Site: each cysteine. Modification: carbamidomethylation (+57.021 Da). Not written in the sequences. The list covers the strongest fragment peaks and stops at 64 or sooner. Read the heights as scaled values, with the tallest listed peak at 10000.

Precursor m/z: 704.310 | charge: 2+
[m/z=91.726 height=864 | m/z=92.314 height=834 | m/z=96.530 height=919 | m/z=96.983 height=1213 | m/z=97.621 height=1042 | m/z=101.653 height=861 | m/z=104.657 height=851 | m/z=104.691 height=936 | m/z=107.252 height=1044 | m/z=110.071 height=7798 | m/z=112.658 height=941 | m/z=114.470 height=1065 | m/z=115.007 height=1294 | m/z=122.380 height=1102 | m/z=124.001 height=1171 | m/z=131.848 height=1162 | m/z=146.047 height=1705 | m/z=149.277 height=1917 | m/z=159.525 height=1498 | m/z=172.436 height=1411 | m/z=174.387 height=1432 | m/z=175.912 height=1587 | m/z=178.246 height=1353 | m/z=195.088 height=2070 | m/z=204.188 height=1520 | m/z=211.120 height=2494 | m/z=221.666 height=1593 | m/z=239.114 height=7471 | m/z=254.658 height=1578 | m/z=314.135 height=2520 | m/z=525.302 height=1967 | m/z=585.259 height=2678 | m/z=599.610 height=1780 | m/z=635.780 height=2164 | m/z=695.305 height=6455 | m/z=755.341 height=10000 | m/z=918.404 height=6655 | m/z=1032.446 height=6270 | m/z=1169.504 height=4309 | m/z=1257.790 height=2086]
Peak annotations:
y5	755.341
y6 +Y	918.404
y7 +N	1032.446
y8 +H	1169.504
y8++	585.259
y9++ +T	635.780
b2 +HT	239.114
a2	211.120
parent-H2O++	695.305
Imm-H	110.071
Suggested sequence: HTHNYPHCWR (99%)
Elemental formula: C62H82N22O15S
Bond coverage: 5 of 9
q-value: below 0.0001
Protein match: Isoleucine--tRNA ligase (ileS, A0AAD1BKA8)
Taxon: Prevotella intermedia
Precursor neutral mass: 1406.605 Da

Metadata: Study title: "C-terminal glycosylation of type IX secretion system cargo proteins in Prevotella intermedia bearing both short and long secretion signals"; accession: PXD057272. Species of origin: Prevotella intermedia ATCC 25611 = DSM 20706. Recorded for this sample: strain: ATCC 25611; medium: brain-heart infusion and tryptic soy broth with hemin, vitamin K and cysteine; time: 24 h growth. Protease for the digest: trypsin. Instrument used: Orbitrap Fusion Lumos.